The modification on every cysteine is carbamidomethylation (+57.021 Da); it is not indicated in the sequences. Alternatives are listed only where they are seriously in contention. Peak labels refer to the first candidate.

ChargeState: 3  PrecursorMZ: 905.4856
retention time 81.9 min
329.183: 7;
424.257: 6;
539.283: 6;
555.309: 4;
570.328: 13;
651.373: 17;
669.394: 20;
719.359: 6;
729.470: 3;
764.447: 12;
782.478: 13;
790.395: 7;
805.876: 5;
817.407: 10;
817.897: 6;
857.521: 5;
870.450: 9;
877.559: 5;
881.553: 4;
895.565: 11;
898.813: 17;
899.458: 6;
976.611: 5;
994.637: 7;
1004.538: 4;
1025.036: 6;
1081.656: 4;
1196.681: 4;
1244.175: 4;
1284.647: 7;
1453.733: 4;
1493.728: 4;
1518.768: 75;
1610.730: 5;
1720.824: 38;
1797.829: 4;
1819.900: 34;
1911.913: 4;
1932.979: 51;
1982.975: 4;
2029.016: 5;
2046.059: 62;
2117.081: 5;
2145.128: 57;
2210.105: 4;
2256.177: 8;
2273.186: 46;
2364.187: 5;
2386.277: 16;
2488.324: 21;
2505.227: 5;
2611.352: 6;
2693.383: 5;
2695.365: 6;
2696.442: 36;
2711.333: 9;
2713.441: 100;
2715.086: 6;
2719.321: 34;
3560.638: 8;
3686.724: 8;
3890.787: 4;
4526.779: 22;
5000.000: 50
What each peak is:
b3 329.183
b4-18 424.257
b5 570.328
b6-18 651.373
b6 669.394
b7 782.478
y15^2 817.407
b8-18 877.559
b8 895.565
b9-18 976.611
b9 994.637
b10 1081.656
b11 1196.681
y23^2 1244.175
y12 1284.647
y14 1518.768
y16 1720.824
y17 1819.900
y18 1932.979
y19-17 2029.016
y19 2046.059
y20 2145.128
y21-17 2256.177
y21 2273.186
y22 2386.277
Proposed sequence: LNTLQVLLVSDPHPEDIQALAANSR - 0.90
Chemical formula: C118H196N34O39; Monoisotopic mass: 2713.4399 Da; Intensity explained: 53%; Cleavages seen: 11 of 24; Residues whose order the peaks leave open: L1-N2, P12-H13, P14-R25

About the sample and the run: Sample source (organism): Adineta vaga. Cleaved with trypsin. Note that the instrument was timsTOF Pro.